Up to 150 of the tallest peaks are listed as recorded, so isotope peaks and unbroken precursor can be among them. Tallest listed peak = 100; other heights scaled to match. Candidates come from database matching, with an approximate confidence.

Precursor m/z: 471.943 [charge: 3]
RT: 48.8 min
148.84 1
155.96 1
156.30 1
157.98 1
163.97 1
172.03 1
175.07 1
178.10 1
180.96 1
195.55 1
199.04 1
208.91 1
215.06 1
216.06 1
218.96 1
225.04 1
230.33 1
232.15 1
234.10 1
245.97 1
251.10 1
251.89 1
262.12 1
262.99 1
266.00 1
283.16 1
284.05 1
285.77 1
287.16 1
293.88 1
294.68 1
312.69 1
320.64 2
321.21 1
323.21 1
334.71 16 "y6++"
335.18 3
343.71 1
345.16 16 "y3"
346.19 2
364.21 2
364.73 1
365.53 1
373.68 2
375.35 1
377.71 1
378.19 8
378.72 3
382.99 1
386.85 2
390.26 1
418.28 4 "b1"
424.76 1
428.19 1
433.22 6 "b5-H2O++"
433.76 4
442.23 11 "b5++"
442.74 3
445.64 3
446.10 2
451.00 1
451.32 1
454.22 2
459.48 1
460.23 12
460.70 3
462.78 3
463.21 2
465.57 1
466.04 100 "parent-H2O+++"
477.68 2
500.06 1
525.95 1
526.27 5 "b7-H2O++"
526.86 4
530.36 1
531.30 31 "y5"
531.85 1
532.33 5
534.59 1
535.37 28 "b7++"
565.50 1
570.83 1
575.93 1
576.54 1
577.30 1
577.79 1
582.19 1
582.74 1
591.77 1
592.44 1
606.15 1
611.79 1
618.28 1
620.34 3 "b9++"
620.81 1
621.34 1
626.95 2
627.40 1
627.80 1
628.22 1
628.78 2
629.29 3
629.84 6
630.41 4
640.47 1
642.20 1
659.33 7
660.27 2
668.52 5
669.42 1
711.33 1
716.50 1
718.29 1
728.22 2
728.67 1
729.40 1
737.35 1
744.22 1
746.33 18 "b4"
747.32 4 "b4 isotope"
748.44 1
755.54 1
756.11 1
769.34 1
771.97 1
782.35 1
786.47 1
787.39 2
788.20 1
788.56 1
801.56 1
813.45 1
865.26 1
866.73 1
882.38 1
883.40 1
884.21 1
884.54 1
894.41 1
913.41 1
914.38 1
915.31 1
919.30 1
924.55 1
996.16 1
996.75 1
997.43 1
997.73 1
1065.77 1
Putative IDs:
- (tmtpro)-ITVQHDAVAR - fairly high
- (tmtpro)-ITVQHADVAR - very low
Two adjacent residues could be the other way round.
PTMs: a TMTpro tag on the N-terminus
Theoretical neutral mass: 1412.8061 Da
Matched intensity: 61%
Bonds covered: 5 of 9
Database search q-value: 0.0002
Source protein: Uncharacterized protein (KY5_4158c, A0A291QCD7)
Organism: Streptomyces formicae
Neutral mass: 1412.807 Da

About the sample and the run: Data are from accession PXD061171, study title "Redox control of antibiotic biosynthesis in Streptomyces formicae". Sample source (organism): Streptomyces formicae. Sample conditions: material: whole-cell biomass; medium: SFM agar; time: 5 days growth. Proteins were digested with trypsin. The mass spectrometer used was Orbitrap Eclipse, with CID as the fragmentation method. Expect fragment mass errors of up to 0.5 m/z.